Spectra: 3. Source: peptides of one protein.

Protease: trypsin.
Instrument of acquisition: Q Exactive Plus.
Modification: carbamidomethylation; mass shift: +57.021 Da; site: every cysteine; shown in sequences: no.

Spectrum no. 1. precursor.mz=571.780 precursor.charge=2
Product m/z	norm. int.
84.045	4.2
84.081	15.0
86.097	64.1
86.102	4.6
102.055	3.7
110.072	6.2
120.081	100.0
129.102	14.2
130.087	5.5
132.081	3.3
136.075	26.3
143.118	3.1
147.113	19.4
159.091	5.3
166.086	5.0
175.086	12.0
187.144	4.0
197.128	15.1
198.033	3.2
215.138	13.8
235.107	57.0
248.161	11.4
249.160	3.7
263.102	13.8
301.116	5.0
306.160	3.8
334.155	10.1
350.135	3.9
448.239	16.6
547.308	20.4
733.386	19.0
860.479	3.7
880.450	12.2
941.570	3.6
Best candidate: DFFWVAETK
Confidence in the match: high
Could also be: n/a
Peak identities: y1 = 147.113, y2 = 248.161, y4 = 448.239, y5 = 547.308, y6 = 733.386, y7 = 880.450, b2 = 263.102, y1-H2O = 129.102, y1-NH3 = 130.087, a2 = 235.107, internal-FW-CO = 306.160, internal-FW = 334.155, Imm-E-H2O = 84.045, Imm-K-NH3 = 84.081, Imm-E = 102.055, Imm-F = 120.081, Imm-W = 159.091

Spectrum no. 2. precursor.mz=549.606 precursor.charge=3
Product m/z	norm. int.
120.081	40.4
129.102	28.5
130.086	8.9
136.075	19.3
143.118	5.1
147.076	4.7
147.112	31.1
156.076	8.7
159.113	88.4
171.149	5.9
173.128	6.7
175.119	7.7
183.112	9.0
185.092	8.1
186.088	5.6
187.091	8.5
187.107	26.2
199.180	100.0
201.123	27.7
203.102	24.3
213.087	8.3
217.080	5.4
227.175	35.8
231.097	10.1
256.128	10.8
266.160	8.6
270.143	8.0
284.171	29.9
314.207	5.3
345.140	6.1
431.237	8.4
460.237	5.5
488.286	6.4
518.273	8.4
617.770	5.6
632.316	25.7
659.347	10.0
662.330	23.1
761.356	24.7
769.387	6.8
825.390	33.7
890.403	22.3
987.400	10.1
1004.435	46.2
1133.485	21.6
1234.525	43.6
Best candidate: ILSVTENEENSFHK
Confidence in the match: high
Could also be: n/a
Peak identities: y1 = 147.112, y2 = 284.171, y3 = 431.237, y4 = 518.273, y5 = 632.316, y6 = 761.356, y7 = 890.403, y8 = 1004.435, y9 = 1133.485, y10 = 1234.525, y10²⁺ = 617.770, b2 = 227.175, b3 = 314.207, y1-H2O = 129.102, y1-NH3 = 130.086, y2-H2O = 266.160, a2 = 199.180, internal-SV-CO = 159.113, internal-LS-CO = 173.128, internal-LS-H2O = 183.112, internal-SV = 187.107, internal-LS = 201.123, internal-TE-CO = 203.102, internal-TE-H2O = 213.087, internal-TE = 231.097, internal-TEN = 345.140, Imm-F = 120.081

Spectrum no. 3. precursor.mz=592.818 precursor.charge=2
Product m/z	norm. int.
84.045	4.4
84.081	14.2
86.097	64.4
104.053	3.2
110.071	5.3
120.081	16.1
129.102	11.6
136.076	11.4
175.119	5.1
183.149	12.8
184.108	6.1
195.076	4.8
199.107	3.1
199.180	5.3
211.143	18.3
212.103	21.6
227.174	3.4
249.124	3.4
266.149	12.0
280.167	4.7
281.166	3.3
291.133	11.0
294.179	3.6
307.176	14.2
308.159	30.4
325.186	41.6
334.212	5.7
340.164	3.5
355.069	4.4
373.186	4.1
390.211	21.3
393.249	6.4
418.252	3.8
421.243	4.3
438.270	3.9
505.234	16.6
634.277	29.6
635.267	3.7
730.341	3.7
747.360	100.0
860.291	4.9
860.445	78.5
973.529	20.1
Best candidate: NPLILEDNTR
Confidence in the match: high
Could also be: n/a
Peak identities: y1 = 175.119, y3 = 390.211, y4 = 505.234, y5 = 634.277, y6 = 747.360, y7 = 860.445, y8 = 973.529, b2 = 212.103, b3 = 325.186, b4 = 438.270, y3-NH3 = 373.186, y6-NH3 = 730.341, b2-NH3 = 195.076, b3-H2O = 307.176, b3-NH3 = 308.159, b4-NH3 = 421.243, a2 = 184.108, internal-PL-CO = 183.149, internal-LI-CO = 199.180, internal-PL = 211.143, internal-LI = 227.174, Imm-E-H2O = 84.045, Imm-L/I = 86.097

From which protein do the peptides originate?
Rhoptry-associated protein 2/3 (PBANKA_1101400, A0A509AK46).

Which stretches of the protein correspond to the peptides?
ILSVTENEENSFHK (105-118), DFFWVAETK (130-138), NPLILEDNTR (259-268).

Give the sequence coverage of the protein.
Of 388 residues, they cover 33 (9%).